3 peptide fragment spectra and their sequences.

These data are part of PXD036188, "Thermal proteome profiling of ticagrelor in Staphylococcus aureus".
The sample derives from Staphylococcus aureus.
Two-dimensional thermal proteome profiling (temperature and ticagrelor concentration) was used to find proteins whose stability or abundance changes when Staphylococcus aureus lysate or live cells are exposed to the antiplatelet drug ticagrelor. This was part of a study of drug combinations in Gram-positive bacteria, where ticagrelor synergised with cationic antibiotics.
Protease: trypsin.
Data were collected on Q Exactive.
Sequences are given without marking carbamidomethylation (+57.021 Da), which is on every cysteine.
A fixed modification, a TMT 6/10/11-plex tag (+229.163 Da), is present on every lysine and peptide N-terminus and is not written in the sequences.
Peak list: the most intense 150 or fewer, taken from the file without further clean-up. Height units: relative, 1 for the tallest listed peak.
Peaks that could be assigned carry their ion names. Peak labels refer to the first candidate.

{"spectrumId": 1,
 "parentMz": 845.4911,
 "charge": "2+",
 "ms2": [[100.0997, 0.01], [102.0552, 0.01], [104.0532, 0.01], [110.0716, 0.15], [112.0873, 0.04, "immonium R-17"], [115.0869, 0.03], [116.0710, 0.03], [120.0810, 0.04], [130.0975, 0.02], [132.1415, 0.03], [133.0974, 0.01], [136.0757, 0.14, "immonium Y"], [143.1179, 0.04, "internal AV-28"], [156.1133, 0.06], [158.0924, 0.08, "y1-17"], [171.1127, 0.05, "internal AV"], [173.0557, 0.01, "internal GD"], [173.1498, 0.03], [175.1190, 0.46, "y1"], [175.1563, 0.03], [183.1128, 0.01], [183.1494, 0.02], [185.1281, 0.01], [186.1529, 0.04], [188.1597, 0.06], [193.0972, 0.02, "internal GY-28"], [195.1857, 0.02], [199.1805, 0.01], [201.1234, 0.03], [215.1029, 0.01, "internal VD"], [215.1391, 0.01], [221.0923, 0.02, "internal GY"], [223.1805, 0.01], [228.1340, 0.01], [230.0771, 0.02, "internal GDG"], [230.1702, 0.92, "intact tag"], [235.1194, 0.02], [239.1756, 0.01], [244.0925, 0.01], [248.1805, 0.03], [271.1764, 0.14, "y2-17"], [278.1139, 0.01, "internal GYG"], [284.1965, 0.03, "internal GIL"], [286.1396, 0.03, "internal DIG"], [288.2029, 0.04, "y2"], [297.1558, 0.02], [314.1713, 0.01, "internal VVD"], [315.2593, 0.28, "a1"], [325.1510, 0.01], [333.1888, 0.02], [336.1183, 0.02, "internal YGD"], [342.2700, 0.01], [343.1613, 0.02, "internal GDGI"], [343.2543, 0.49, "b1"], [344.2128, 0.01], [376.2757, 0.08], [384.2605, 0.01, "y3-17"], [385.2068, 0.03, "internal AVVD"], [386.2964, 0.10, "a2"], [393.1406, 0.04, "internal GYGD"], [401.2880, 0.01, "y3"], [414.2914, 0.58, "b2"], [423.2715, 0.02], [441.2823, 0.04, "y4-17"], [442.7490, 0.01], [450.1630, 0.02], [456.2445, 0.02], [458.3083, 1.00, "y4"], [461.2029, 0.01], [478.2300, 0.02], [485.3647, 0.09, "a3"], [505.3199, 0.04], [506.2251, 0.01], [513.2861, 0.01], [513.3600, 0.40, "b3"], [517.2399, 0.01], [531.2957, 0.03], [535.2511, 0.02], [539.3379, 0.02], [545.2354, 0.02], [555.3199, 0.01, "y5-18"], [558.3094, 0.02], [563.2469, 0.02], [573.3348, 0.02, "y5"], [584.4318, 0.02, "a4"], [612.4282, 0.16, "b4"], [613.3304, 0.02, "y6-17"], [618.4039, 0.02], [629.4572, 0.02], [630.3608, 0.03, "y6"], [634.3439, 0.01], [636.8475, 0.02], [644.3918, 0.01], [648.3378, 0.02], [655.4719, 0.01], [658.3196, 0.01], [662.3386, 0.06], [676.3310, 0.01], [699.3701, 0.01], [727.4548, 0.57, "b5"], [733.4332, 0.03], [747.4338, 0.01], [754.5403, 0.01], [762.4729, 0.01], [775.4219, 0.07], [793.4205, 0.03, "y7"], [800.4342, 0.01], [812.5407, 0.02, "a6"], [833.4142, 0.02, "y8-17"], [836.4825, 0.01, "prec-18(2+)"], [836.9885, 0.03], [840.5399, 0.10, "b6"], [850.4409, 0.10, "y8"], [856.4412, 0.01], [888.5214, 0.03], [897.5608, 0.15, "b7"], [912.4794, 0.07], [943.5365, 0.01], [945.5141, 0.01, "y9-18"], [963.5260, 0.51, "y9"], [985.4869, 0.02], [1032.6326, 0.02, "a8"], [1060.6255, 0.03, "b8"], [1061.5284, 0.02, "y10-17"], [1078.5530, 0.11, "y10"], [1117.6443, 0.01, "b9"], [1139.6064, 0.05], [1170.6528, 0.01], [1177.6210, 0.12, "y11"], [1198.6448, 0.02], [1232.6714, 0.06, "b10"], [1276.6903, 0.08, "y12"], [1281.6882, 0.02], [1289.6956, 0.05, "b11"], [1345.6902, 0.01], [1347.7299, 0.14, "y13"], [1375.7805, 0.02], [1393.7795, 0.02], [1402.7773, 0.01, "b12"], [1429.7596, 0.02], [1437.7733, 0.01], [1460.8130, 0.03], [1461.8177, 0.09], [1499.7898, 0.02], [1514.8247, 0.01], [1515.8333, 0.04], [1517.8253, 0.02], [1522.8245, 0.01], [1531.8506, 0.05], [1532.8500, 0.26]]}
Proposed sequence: LAVVDIGYGDGILR (confidence 0.99)
Formula: C74[13C]4H129N18[15N]O22
Protein match: Alanine racemase 2 (alr2, P63482)
Protein positions: 269-282
Order not shown by the fragments: none

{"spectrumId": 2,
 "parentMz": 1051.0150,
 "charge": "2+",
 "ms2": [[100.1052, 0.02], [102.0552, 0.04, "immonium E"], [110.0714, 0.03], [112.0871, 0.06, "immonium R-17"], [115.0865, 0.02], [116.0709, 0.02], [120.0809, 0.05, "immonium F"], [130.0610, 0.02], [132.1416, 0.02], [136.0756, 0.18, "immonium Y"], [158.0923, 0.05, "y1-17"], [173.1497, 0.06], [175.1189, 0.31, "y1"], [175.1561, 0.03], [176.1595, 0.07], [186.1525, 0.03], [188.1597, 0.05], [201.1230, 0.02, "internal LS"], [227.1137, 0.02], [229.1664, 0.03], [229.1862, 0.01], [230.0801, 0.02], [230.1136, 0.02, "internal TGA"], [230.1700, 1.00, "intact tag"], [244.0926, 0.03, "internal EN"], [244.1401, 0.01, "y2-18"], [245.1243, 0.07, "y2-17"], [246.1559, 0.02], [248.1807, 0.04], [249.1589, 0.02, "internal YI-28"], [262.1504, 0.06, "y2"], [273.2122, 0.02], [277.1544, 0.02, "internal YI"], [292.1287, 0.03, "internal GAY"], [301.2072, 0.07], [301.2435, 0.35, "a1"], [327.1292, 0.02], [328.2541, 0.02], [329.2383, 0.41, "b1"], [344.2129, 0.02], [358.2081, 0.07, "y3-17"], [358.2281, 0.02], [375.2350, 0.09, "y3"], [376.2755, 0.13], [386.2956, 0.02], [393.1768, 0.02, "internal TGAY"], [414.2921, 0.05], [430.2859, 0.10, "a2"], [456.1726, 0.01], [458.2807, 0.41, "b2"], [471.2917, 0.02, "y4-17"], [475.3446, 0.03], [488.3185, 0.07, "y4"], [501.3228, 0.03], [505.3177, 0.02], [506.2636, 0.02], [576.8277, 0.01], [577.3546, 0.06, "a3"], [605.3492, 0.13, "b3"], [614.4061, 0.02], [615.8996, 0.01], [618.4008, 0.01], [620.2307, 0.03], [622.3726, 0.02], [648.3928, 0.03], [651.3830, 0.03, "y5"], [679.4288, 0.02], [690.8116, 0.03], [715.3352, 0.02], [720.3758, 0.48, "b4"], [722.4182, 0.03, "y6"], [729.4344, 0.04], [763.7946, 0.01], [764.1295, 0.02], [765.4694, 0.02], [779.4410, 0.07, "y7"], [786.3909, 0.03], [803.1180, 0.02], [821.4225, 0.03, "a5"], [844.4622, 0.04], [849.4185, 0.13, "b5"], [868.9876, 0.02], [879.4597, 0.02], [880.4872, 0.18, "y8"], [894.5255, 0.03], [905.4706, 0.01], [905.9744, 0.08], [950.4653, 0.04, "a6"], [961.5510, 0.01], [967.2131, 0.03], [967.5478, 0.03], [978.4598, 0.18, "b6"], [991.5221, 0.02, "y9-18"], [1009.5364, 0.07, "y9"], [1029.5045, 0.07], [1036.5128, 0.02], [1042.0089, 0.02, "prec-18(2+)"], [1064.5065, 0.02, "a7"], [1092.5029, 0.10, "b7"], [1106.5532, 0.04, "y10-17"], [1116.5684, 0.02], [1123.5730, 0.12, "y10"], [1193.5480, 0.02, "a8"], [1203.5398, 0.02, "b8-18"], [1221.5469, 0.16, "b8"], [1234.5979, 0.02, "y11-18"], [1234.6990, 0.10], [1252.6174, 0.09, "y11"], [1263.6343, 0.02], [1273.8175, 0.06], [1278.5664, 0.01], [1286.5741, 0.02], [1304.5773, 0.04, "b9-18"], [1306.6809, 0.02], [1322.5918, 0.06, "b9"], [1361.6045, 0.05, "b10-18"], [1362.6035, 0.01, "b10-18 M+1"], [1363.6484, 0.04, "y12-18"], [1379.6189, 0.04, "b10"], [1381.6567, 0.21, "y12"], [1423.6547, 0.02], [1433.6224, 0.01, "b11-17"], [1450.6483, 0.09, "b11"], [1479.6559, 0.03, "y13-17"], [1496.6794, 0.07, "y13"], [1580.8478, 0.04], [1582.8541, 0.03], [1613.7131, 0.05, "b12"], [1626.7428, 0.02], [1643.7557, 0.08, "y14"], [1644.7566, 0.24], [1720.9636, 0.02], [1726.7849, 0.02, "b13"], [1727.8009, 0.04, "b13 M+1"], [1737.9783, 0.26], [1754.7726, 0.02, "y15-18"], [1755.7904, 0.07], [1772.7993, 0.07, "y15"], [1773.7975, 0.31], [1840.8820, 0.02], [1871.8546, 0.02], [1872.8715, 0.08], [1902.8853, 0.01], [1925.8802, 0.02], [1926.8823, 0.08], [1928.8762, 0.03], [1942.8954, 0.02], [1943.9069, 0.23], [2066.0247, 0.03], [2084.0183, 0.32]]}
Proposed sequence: VEFDEENETGAYILSR (confidence 0.99)
Formula: C89[13C]4H142N21[15N]O33
Protein match: Small ribosomal subunit protein bS1 (rpsA, Q99U14)
Protein positions: 74-89
Order not shown by the fragments: none

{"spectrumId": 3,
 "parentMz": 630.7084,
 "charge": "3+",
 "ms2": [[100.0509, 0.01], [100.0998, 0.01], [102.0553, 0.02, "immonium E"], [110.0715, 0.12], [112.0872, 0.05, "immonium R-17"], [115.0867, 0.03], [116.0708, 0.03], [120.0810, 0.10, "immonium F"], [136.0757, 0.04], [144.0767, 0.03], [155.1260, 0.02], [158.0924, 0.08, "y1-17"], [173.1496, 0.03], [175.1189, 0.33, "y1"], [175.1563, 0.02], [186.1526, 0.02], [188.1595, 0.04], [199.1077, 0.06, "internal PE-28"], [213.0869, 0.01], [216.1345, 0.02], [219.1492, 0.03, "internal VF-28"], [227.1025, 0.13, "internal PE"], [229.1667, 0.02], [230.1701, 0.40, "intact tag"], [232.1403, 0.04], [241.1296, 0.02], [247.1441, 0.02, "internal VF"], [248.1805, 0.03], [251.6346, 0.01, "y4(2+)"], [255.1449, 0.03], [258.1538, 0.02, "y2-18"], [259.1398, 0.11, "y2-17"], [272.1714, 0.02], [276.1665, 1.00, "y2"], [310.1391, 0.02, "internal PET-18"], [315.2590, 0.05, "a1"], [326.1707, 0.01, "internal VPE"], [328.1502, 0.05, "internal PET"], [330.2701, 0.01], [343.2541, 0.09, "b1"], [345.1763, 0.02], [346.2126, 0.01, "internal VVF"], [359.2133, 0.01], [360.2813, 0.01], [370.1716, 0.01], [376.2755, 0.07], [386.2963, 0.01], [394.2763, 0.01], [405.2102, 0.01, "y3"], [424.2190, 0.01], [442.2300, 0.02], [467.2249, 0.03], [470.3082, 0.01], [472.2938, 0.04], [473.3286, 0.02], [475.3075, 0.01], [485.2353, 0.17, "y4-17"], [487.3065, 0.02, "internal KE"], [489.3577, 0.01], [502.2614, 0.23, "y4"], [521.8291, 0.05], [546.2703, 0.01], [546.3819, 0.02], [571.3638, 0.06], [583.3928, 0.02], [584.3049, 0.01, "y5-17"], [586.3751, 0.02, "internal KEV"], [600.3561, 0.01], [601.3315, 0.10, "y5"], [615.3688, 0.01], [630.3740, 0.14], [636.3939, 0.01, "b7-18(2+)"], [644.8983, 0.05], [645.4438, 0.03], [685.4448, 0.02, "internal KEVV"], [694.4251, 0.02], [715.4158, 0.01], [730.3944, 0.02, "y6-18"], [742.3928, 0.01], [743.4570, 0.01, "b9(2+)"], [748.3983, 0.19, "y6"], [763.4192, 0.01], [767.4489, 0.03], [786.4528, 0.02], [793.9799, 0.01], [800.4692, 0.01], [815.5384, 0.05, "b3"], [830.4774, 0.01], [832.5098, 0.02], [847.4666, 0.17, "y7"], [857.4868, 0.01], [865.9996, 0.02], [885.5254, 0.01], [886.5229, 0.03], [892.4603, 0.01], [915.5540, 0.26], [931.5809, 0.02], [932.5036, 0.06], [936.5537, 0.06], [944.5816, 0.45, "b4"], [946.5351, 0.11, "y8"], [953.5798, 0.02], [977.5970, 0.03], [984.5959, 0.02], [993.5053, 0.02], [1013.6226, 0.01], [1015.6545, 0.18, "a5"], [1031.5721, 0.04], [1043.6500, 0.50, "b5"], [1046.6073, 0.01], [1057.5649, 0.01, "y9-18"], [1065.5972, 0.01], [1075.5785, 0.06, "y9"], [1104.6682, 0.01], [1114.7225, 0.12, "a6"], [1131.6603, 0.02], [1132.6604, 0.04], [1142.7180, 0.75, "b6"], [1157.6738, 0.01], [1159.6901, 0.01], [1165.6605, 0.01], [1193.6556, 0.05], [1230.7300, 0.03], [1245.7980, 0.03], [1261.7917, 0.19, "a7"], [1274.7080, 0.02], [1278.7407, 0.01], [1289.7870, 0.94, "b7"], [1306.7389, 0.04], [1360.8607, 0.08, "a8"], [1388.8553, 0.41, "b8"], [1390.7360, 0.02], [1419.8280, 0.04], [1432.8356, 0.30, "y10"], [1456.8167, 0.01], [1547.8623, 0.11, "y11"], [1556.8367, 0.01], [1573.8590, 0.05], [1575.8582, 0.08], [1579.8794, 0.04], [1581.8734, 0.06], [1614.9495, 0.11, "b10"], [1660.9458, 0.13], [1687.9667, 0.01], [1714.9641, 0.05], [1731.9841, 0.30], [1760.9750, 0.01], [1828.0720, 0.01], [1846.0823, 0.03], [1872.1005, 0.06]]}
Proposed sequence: LDKEVVFVPETR (confidence 0.99)
Formula: C81[13C]8H146N18[15N]2O24
Order not shown by the fragments: none